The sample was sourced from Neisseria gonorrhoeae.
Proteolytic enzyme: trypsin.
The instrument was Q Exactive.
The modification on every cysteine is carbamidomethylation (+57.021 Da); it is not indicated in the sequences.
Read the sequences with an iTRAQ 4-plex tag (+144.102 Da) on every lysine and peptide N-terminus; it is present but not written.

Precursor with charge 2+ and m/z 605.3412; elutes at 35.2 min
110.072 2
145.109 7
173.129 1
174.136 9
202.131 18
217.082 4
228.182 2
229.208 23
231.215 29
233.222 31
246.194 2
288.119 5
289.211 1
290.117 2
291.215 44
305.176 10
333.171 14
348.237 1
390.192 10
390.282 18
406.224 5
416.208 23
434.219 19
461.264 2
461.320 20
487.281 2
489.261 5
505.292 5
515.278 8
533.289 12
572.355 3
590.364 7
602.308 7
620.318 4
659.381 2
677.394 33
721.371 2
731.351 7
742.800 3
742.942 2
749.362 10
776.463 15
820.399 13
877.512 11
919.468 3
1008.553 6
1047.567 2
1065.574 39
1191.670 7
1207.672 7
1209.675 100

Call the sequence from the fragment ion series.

The precursor's neutral mass is 1208.668 Da, given m/z 605.3412 and charge 2+.

y series (read from the C-terminus; start 19.018, water plus a proton):
y1 291.215: +272.197 = K(+144.10)
y2 390.282: +99.067 = V
y3 461.320: +71.038 = A
y4 590.364: +129.044 = E
y5 677.394: +87.030 = S
y6 776.463: +99.069 = V
y7 877.512: +101.049 = T
y8 1008.553: +131.041 = M
Remainder from the last y ion to MH+: 201.12 = G with the terminal +144.10

b-ion series, N-terminus onward, starting at 1.007 (a proton):
b1 202.131: +201.124 = G with the terminal +144.10
b2 333.171: +131.040 = M
b3 434.219: +101.048 = T
b4 533.289: +99.070 = V
b5 620.318: +87.029 = S
b6 749.362: +129.044 = E
b7 820.399: +71.037 = A
b8 919.468: +99.069 = V
Between the last b ion and the whole peptide (MH+ - H2O): 272.20 = K(+144.10)

The peptide GMTVSEAVK is the match, with a theoretical mass of 1208.668 Da.

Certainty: secure
Fragment ions: 291.215 -> y1+ | 390.282 -> y2+ | 461.320 -> y3+ | 590.364 -> y4+ | 677.394 -> y5+ | 776.463 -> y6+ | 877.512 -> y7+ | 1008.553 -> y8+ | 202.131 -> b1+ | 333.171 -> b2+ | 434.219 -> b3+ | 533.289 -> b4+ | 620.318 -> b5+ | 749.362 -> b6+ | 820.399 -> b7+ | 919.468 -> b8+ | 572.355 -> y4-H2O+ | 659.381 -> y5-H2O+ | 416.208 -> b3-H2O+ | 515.278 -> b4-H2O+ | 602.308 -> b5-H2O+ | 731.351 -> b6-H2O+ | 174.136 -> a1+ | 305.176 -> a2+ | 406.224 -> a3+ | 505.292 -> a4+ | 721.371 -> a6+ | 1209.675 -> parent+ | 217.082 -> int SE | 288.119 -> int SEA | 145.109 -> tag ion